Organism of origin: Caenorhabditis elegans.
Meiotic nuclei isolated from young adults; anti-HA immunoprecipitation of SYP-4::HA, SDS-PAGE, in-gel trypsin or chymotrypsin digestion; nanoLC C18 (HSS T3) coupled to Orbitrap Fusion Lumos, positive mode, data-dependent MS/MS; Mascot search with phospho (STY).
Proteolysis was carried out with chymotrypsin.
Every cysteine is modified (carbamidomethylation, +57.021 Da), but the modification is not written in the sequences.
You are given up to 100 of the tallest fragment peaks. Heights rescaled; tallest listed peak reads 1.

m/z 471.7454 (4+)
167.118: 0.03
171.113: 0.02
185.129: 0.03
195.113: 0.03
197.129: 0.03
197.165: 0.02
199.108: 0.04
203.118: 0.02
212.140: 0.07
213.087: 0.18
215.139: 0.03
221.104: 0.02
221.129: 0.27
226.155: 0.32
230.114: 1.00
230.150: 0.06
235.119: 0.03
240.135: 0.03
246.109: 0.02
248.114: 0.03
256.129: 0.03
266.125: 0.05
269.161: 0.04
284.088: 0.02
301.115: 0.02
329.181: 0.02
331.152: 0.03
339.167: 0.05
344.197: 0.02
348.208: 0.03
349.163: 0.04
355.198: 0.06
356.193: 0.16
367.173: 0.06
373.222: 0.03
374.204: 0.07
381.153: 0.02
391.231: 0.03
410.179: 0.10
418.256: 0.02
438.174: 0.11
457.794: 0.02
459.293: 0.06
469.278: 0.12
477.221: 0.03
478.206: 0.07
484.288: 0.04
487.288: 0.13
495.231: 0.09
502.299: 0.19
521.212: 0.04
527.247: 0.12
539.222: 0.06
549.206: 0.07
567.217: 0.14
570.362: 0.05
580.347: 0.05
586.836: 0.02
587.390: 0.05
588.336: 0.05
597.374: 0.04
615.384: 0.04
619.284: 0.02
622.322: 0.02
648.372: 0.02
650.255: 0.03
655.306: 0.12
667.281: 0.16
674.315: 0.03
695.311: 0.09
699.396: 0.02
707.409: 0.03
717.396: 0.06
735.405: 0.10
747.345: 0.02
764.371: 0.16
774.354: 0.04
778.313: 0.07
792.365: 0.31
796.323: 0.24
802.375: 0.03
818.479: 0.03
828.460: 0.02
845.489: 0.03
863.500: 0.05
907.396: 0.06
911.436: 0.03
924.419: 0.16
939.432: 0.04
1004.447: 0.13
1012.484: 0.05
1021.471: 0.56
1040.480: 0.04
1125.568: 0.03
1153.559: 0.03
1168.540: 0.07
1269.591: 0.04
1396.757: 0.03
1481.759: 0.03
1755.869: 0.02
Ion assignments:
230.11  y2
367.17  y3
495.23  y4
667.28  y6
796.32  y7
924.42  y8
1021.47  y9
1168.54  y10
1269.59  y11
1755.87  y16
374.20  b4
502.30  b5
615.38  b6
863.50  b8
213.09  y2-NH3
349.16  y3-H2O
477.22  y4-H2O
478.21  y4-NH3
650.26  y6-NH3
778.31  y7-H2O
907.40  y8-NH3
1004.45  y9-NH3
199.11  b2-NH3
256.13  b3-NH3
356.19  b4-H2O
484.29  b5-H2O
597.37  b6-H2O
845.49  b8-H2O
587.39  a6
197.13  int IT-H2O
212.14  int TK-H2O
215.14  int IT
226.16  int PK
230.15  int TK
235.12  int HP
246.11  int SGT
266.13  int QH
301.12  int GDQ
355.20  int PKE
373.22  int FPK
381.15  int DQH
438.17  int GDQH
527.25  int PKEGD
655.31  int PKEGDQ
Rank 1: KSGTKITFPKEGDQHPN [near certain]
Mods: none; Formula: C82H130N24O27; Theoretical neutral mass: 1882.9537 Da; Matched intensity: 62%; Bonds covered: 12 of 16; Source protein: DnaJ homolog subfamily B member 13 (dnj-13, Q20774); Protein's organism: Caenorhabditis elegans; Neutral mass: 1882.952 Da; Specificity: one end was not made by the enzyme